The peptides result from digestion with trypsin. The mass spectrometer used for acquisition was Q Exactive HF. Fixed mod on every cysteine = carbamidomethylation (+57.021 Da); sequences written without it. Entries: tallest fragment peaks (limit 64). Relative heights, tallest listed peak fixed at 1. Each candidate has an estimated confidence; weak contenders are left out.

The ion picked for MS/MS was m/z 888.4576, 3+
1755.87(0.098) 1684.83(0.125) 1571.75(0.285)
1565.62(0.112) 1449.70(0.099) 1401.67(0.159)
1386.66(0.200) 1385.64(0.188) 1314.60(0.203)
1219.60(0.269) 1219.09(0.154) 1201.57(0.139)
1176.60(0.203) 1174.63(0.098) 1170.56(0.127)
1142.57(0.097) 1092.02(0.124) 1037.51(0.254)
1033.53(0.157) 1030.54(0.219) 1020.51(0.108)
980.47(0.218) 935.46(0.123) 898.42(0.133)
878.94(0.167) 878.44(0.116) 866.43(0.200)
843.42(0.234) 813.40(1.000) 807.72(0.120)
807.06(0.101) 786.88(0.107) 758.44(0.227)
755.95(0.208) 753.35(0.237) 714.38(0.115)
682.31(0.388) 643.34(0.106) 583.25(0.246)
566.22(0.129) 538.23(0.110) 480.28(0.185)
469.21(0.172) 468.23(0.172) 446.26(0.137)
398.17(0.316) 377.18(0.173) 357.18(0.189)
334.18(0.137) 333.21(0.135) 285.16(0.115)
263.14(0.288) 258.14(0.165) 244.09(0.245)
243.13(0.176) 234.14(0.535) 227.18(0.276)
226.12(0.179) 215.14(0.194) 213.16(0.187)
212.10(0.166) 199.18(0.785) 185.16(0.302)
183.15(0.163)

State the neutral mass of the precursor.
Applying (m/z − 1.00728) × 3 yields 2662.351 Da.

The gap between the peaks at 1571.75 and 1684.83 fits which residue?
gap=113.08; residue=leucine or isoleucine (L/I); residue mass=113.08

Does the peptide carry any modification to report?
The answer is no.

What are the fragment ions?
ion	m/z
y2 +SK	234.14
y3 +V	333.21
y4 +F	480.28
y5 +Y	643.34
y6 +A	714.38
y7 +E	843.42
y9 +GH	1037.51
y11 +NY	1314.60
y12 +A	1385.64
y14 +SV	1571.75
y15 +I	1684.83
y16 +A	1755.87
y16++	878.44
y19++ +ANV	1020.51
y23++	1170.56
y24++ +P	1219.09
b2 +II	227.18
a2	199.18
int. PGG	212.10
int. GGE	244.09
int. SVA	258.14
int. ANV	285.16
int. FVS	334.18
int. PGGGE	398.17
int. PGGGEA	469.21
y16++ 13C	878.94
y24++ 13C	1219.60
y12 13C	1386.66

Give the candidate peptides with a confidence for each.
IIPGGGEANVAISVANYGHEAYFVSK [0.99]

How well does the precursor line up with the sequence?
Against the calculated m/z of 888.4536, the error is +4.4 ppm.

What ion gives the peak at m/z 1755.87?
Peak at m/z 1755.87, assigned y16: the last 16 residues (AISVANYGHEAYFVSK), charge 1+.